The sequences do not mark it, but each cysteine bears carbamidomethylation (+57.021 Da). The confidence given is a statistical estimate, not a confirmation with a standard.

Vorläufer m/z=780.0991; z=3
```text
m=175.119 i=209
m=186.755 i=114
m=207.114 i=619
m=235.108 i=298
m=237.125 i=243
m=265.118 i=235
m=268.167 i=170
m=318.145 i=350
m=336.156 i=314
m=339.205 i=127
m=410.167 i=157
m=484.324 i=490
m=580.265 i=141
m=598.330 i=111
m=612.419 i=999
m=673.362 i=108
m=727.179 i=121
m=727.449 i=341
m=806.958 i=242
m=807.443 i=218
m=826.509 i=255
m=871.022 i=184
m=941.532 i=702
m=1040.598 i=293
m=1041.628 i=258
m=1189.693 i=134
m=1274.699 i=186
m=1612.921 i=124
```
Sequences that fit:
* AYTYVKPGLASFVDVDKPVIR 99%
Chemical formula: C110H172N26O30
Calculated monoisotopic mass: 2337.2733 Da
Precursor mass error: +0.9 ppm
Matched intensity: 82%
Source protein: Alcohol dehydrogenase, zinc-containing (SPD_1865, A0A0H2ZRI0)
Precursor neutral mass: 2337.275 Da
Fragment annotation:
y5+ 612.419
y8+ 941.532
a2+ 207.114
y4+ 484.324
b3-H2O+ 318.145
y6+ 727.449
b3+ 336.156
b2+ 235.108
y9+ 1040.598
y7+ 826.509
YT-CO internal 237.125
y15++ 806.958
YT internal 265.118
y1+ 175.119
y11+ 1274.699
PGL internal 268.167
b5-H2O+ 580.265
PGLA internal 339.205
y15+ 1612.921

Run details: Species in the dataset: Streptococcus pneumoniae TIGR4 and Streptococcus pneumoniae D39. The enzyme used for digestion was trypsin. Measured on Q Exactive HF.